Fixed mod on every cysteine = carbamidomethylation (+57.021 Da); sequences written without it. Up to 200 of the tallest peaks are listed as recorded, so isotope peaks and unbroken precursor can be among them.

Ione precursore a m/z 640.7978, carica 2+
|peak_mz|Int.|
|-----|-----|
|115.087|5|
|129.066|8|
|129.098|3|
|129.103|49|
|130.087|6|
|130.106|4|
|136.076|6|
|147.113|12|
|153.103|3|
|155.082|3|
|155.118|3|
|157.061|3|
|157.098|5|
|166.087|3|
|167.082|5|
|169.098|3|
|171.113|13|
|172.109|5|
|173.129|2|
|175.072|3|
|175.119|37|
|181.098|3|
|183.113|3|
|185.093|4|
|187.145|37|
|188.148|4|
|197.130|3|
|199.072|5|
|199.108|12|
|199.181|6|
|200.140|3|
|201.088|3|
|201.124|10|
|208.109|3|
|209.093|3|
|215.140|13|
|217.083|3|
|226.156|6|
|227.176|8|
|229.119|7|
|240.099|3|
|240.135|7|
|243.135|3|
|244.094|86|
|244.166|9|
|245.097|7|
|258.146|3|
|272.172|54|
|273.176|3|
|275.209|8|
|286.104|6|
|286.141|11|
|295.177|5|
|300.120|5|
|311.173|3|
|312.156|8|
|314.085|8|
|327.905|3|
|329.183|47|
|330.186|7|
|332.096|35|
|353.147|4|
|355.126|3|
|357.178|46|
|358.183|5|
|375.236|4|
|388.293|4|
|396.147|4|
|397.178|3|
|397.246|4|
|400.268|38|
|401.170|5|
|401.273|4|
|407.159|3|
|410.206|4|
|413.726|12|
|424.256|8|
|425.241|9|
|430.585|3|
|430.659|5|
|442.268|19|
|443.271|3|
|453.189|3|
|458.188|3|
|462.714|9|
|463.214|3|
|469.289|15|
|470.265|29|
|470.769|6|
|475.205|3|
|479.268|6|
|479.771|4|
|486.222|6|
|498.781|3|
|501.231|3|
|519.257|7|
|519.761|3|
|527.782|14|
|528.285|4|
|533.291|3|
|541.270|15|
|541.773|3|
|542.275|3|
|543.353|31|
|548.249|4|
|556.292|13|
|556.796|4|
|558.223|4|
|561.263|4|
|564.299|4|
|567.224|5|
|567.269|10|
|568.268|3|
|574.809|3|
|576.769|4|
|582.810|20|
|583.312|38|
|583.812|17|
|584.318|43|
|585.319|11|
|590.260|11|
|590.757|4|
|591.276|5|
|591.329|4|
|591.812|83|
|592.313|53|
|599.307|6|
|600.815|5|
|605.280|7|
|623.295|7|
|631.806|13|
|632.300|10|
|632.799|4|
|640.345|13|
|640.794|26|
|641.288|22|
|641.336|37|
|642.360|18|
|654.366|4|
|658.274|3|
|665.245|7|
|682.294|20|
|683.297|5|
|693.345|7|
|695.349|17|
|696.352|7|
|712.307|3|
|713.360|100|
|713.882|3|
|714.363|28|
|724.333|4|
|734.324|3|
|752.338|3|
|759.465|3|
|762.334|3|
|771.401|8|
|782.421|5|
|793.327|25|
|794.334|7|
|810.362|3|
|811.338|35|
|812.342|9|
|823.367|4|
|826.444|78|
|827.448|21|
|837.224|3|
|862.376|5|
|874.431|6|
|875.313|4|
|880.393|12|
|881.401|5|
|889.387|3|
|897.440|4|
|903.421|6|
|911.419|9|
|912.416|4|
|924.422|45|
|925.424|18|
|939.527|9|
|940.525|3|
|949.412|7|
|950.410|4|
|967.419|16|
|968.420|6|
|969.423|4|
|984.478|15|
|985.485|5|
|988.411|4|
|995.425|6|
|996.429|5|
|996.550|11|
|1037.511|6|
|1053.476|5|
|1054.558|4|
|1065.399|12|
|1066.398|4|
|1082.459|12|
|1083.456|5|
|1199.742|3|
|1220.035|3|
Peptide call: AGDLLEDS(+79.97)PKR
Confidence: secure, 99%
Lower-ranked matches: none in contention
PTMs: phosphorylation on S8
Molecular formula: C50H86N15O22P
Theoretical neutral mass: 1279.5809 Da
Precursor mass error: +0.1 ppm
Explained intensity: 53%
Neutral mass: 1279.581 Da
Order not shown by the fragments: P9-K10
Fragment assignments: 129.066 = b2, 175.119 = y1, 199.181 = int LL-CO, 201.124 = int DL-CO, 215.140 = int LE-CO, 226.156 = int PK, 227.176 = int LL, 229.119 = int DL, 243.135 = int LE, 244.094 = b3, 245.097 = b3 iso1, 286.141 = int GDL, 329.183 = a4, 330.186 = a4 iso1, 357.178 = b4, 358.183 = b4 iso1, 400.268 = y3, 401.273 = y3 iso1, 413.726 = y7-H3PO4 2+, 442.268 = a5, 443.271 = a5 iso1, 462.714 = y7 2+, 463.214 = y7 2+ iso1, 469.289 = y4-H3PO4, 470.265 = b5, 519.257 = y8 2+, 519.761 = y8 2+ iso1, 527.782 = y9-H3PO4 2+, 528.285 = y9-H3PO4 2+ iso1, 556.292 = y10-H3PO4 2+, 556.796 = y10-H3PO4 2+ iso1, 567.269 = y4, 568.268 = y4 iso1, 576.769 = y9 2+, 584.318 = y5-H3PO4, 585.319 = y5-H3PO4 iso1, 591.812 = prec-H3PO4 2+, 592.313 = prec-H3PO4 2+ iso1, 599.307 = b6, 605.280 = y10 2+, 640.794 = prec 2+, 641.288 = prec 2+ iso1, 682.294 = y5, 683.297 = y5 iso1, 713.360 = y6-H3PO4, 714.363 = y6-H3PO4 iso1, 793.327 = y6-H2O, 794.334 = y6-H2O iso1, 811.338 = y6, 812.342 = y6 iso1, 826.444 = y7-H3PO4, 827.448 = y7-H3PO4 iso1, 924.422 = y7, 925.424 = y7 iso1, 939.527 = y8-H3PO4, 940.525 = y8-H3PO4 iso1, 1037.511 = y8, 1054.558 = y9-H3PO4

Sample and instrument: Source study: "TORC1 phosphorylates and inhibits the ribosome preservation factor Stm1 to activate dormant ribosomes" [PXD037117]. Organisms in this study: Saccharomyces cerevisiae and Homo sapiens. The mass spectrometer was Orbitrap Fusion Lumos.